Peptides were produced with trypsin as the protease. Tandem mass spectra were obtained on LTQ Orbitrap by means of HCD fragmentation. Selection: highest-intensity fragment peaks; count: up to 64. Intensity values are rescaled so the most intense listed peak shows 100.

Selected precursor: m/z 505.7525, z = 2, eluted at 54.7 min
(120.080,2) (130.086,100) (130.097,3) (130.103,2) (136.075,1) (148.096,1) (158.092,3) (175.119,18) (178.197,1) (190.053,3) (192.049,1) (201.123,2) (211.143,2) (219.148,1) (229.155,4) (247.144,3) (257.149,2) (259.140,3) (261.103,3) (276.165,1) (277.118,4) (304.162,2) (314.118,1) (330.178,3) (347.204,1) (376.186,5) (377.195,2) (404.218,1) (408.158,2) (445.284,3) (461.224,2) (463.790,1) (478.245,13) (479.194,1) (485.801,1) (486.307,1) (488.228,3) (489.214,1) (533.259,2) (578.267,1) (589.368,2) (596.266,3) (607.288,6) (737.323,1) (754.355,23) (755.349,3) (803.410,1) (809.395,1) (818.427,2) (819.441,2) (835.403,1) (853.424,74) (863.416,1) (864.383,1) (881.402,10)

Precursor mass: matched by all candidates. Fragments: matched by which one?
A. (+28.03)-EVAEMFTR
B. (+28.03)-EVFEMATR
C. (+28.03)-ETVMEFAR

B.

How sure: high
Interpreted peaks: 120.080 [F immonium]; 130.086 [a1]; 158.092 [y1-NH3]; 175.119 [y1]; 219.148 [internal VF-CO]; 229.155 [a2]; 247.144 [internal VF]; 257.149 [b2]; 259.140 [y2-NH3]; 276.165 [y2]; 277.118 [internal FE]; 330.178 [y3-NH3]; 347.204 [y3]; 376.186 [internal VFE]; 404.218 [b3]; 408.158 [internal FEM]; 478.245 [y4]; 479.194 [internal FEMA]; 533.259 [b4]; 607.288 [y5]; 737.323 [y6-NH3]; 754.355 [y6]; 853.424 [y7]